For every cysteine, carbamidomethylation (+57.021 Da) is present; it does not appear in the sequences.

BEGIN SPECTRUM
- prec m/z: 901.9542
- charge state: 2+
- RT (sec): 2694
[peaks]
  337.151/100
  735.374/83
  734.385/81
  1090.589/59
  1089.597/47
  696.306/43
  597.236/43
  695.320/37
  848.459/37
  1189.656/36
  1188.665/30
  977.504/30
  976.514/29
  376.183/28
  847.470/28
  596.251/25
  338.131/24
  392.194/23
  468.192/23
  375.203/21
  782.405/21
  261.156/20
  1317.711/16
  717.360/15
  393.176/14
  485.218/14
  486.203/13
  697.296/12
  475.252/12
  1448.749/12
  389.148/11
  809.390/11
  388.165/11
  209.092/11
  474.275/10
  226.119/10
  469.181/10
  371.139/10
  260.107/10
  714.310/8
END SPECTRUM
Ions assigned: b2-H2O at 209.092; internal PQ at 226.119; internal QM at 260.107; y2 at 261.156; b3-H2O at 337.151; y3 at 375.203; internal QMQ(+0.98) at 389.148; b4-H2O at 468.192; b4-NH3 at 469.181; b4 at 486.203; b5-H2O at 597.236; b6-H2O at 696.306; b6 at 714.310; y6-NH3 at 717.360; y6 at 734.385; b7-H2O at 809.390; y7 at 847.470; y8 at 976.514; y9 at 1089.597; y10 at 1188.665; y11 at 1317.711; y12 at 1448.749
Assignment: EPQMQ(+0.98)VLELPYVNNK
Confidence: likely
Other candidates: EPQMQVLELPYVN(+0.98)NK (unlikely)
Source protein: Serpin B11 (SERPINB11, Q96P15) | Residues: 228-242 | Measured neutral mass: 1801.894 Da

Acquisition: Organism of origin: Homo sapiens. The proteins were cleaved with trypsin. Precursor fragmentation: HCD.